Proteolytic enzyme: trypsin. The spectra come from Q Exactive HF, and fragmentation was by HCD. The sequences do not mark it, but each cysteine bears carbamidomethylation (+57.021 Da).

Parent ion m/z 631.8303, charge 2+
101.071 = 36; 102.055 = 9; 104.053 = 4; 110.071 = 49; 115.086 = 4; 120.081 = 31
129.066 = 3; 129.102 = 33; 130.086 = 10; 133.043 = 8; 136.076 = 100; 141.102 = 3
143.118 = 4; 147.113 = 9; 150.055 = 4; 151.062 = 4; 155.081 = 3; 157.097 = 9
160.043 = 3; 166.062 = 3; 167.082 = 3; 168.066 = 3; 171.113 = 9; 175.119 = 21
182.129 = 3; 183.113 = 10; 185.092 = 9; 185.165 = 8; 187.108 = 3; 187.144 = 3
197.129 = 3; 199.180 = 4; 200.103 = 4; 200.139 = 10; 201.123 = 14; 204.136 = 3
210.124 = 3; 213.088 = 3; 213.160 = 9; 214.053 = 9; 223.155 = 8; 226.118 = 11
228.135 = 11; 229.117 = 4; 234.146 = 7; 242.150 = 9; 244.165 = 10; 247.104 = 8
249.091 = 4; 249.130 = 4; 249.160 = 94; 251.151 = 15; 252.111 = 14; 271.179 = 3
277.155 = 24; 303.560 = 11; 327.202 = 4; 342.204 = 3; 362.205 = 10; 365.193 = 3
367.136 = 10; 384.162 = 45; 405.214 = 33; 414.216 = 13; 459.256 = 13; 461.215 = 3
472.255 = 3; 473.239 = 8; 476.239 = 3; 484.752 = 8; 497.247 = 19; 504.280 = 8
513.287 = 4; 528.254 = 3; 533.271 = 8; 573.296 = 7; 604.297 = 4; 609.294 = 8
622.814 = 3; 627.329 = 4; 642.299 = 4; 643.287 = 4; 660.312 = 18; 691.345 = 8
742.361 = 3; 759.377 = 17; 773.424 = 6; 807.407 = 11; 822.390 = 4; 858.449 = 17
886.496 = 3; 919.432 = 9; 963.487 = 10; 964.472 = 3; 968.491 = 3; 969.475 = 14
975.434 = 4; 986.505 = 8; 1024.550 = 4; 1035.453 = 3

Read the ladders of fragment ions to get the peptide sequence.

The neutral mass of the precursor (m/z 631.8303, 2+) is 1261.646 Da.

y series, C-terminal end first, starting from the mass of water plus a proton (19.018):
y2 247.104: +228.086 = a gap (could be M + P, or N + N, in either order)
y3 384.162: +137.058 = H
y4 497.247: +113.085 = L/I
y5 660.312: +163.065 = Y
y6 759.377: +99.065 = V
y7 858.449: +99.072 = V
y8 986.505: +128.056 = Q
Delta mass, final y ion to intact peptide (MH+): 276.15 = a gap (could be L/I + Y, in either order)

b series | from N-terminus | start H+ (1.007):
b2 277.155: +276.148 = a gap (could be L/I + Y, in either order)
b3 405.214: +128.059 = Q
b4 504.280: +99.066 = V

So far the sequence reads [276.148]QVVYLH[228.086], with masses in place of the unread parts. Leu and Ile weigh the same, so both are written L.

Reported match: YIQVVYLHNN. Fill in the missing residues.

YI weighs 276.147, for the gap of 276.148.
NN weighs 228.086, for the gap of 228.086.
Its calculated mass is 1261.646 Da, and the precursor gives 1261.646.

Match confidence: very high, 99%
Peak identities: {"101.07": "immonium Q", "110.07": "immonium H", "136.08": "immonium Y", "200.14": "int(QV-28)", "223.16": "int(LH-28)", "228.14": "int(QV)", "242.15": "int(IQ)", "247.10": "y2", "249.16": "a2", "251.15": "int(LH)", "252.11": "int(HN)", "277.16": "b2", "327.20": "int(QVV)", "362.21": "int(VVY)", "365.19": "int(LHN)", "367.14": "y3-17", "384.16": "y3", "405.21": "b3", "414.22": "int(YLH)", "497.25": "y4", "504.28": "b4", "528.25": "int(YLHN)", "643.29": "y5-17", "660.31": "y5", "759.38": "y6", "858.45": "y7", "969.48": "y8-17", "986.51": "y8"}